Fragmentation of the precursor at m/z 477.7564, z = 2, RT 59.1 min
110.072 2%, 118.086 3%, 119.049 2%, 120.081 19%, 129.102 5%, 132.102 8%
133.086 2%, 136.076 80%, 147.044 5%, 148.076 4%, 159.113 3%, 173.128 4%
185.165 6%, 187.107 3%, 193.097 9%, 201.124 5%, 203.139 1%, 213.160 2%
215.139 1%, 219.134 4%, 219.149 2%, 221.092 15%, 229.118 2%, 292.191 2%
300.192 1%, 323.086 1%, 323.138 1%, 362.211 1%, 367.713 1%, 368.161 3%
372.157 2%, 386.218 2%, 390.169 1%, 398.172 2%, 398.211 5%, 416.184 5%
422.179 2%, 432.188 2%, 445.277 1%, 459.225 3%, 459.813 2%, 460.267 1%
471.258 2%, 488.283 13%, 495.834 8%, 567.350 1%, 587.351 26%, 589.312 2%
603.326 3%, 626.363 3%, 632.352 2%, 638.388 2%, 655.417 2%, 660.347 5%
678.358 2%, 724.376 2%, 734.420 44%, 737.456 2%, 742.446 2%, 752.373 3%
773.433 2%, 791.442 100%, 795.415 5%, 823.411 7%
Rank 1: YGFVREAL
Estimated probability: 99%
Next best: n/a
Mods: none
Elemental formula: C45H67N11O12
Calculated monoisotopic mass: 953.4971 Da
Error: +1.2 ppm
Intensity explained: 73%
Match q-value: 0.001
Measured neutral mass: 953.498 Da
Assigned peaks: 120.081 F immonium; 132.102 y1; 136.076 Y immonium; 193.097 a2; 203.139 y2; 221.092 b2; 367.713 y6++; 368.161 b3; 460.267 internal GFVR; 471.258 y4-NH3; 488.283 y4; 587.351 y5; 724.376 a6; 734.420 y6; 752.373 b6; 773.433 y7-H2O; 791.442 y7; 795.415 a7; 823.411 b7

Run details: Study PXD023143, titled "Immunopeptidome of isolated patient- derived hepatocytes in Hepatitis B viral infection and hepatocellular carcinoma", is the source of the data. The sample is from Homo sapiens. Experimental condition: extract: HLA-I bound peptides (immunoprecipitation). Measurement was carried out with no protease digestion. Mass spectrometer Orbitrap Fusion Lumos, fragmentation HCD.